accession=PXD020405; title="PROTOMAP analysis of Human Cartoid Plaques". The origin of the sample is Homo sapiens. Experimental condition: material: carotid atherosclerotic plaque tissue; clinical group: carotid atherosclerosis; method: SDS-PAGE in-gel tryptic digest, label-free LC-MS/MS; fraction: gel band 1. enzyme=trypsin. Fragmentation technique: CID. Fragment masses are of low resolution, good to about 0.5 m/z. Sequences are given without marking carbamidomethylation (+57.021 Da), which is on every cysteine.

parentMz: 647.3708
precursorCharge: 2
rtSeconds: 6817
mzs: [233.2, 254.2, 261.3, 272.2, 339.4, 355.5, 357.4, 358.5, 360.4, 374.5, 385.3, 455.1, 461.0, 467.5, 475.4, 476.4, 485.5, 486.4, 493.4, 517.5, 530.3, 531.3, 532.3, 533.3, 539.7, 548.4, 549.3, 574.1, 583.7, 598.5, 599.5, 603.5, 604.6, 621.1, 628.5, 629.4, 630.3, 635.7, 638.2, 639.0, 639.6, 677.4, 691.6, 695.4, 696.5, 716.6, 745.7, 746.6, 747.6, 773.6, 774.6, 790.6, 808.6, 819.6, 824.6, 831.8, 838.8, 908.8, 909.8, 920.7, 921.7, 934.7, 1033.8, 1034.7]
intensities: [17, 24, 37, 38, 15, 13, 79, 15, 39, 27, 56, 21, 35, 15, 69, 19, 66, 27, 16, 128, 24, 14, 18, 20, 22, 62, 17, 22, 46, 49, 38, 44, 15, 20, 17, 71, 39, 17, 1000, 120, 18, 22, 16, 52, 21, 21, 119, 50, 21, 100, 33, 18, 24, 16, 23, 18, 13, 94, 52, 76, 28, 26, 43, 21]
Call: FLLFGIQDGKR (85%)
Mods: none
Molecular formula: C61H96N16O15
Backbone bonds with an ion: 8 of 10
Precursor neutral mass: 1292.727 Da
Peak identities:
261.3  b2
360.4  y3
374.5  b3
461.0  y8²⁺
475.4  y4
476.4  y4+i
517.5  y9²⁺
574.1  y10²⁺
603.5  y5
604.6  y5+i
638.2  parent-H2O²⁺
691.6  b6
716.6  y6
773.6  y7
774.6  y7+i
920.7  y8
921.7  y8+i
934.7  b8
1033.8  y9
1034.7  y9+i